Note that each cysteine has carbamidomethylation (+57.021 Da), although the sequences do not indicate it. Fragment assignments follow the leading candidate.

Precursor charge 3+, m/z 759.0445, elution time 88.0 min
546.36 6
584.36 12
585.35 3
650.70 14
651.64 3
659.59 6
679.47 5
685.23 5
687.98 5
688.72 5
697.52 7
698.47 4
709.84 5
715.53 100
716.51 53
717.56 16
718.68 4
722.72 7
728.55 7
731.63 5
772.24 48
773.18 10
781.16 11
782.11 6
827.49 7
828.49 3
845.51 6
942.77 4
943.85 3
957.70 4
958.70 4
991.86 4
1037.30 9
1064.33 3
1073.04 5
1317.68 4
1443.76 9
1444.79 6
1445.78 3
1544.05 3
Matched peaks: 715.53 (y7) | 546.36 (b5) | 845.51 (b8) | 1317.68 (b12) | 659.59 (b12^2) | 687.98 (b13^2) | 731.63 (b14^2) | 781.16 (b15^2) | 1037.30 (b20^2) | 697.52 (y7-18) | 827.49 (b8-18) | 650.70 (b12-18^2) | 1443.76 (b14-18) | 772.24 (b15-18^2) | 828.49 (b8-18+i) | 1444.79 (b14-18+i)
Sequence: FADVLGLEEETLGSVPSPACAL [low]
Neutral mass: 2274.112 Da

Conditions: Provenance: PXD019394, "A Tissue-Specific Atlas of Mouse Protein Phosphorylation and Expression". The sample derives from Mus musculus. Sample conditions: run type: fraction series; material: brain; extract: whole proteome, in-gel tryptic digest; fraction: 11. The proteins had been digested by trypsin. Which instrument and fragmentation? LTQ Orbitrap and CID. Fragment masses are of low resolution, good to about 0.5 m/z.